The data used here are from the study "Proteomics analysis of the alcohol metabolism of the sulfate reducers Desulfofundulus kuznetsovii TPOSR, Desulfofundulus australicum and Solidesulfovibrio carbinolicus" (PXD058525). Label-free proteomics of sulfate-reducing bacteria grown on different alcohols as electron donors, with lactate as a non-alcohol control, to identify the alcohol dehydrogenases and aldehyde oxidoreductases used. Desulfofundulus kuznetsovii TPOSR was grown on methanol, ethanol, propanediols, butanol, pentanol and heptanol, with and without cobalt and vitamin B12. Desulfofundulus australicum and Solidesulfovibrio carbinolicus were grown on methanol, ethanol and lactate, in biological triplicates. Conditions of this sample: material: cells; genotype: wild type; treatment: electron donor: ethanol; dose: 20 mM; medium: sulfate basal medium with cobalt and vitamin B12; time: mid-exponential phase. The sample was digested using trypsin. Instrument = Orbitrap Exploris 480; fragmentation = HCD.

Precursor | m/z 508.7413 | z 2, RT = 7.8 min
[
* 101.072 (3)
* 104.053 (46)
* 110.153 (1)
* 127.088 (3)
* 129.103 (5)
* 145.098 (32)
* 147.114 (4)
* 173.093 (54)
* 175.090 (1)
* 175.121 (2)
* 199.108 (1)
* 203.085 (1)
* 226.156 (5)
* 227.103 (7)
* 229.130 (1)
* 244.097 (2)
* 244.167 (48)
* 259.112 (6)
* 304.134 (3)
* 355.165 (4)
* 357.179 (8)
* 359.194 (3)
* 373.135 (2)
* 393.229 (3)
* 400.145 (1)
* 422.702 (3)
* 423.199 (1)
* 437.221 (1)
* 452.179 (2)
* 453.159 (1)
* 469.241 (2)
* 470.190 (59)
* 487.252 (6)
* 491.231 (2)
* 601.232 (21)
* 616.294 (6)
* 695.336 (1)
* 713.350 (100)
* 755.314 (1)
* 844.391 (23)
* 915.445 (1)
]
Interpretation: TAMPEQDPK (very high, 99%)
Elemental formula: C42H69N11O16S | Calculated mass: 1015.4644 Da | Precursor error: +3.5 ppm | Share of listed intensity explained: 90% | Cleavages seen: 7 of 8 | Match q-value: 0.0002 | From protein: Glutamate synthase (NADPH), homotetrameric (gltA, A0A4P6HJ32) | Neutral mass: 1015.468 Da | Order not fixed by the main ion series: T1-A2
Peaks accounted for: 713.350 y6, 470.190 internal PEQD, 173.093 b2, 244.167 y2, 104.053 immonium M, 145.098 a2, 844.391 y7, 357.179 y6²⁺, 227.103 internal PE, 616.294 y5, 487.252 y4, 129.103 y1-H2O, 226.156 y2-H2O, 355.165 internal PEQ, 147.114 y1, 422.702 y7²⁺, 359.194 y3, 304.134 b3, 101.072 immonium Q, 469.241 y4-H2O, 373.135 internal EQD, 175.090 internal AM-CO, 199.108 internal PE-CO, 755.314 b7-H2O, 203.085 internal AM, 695.336 y6-H2O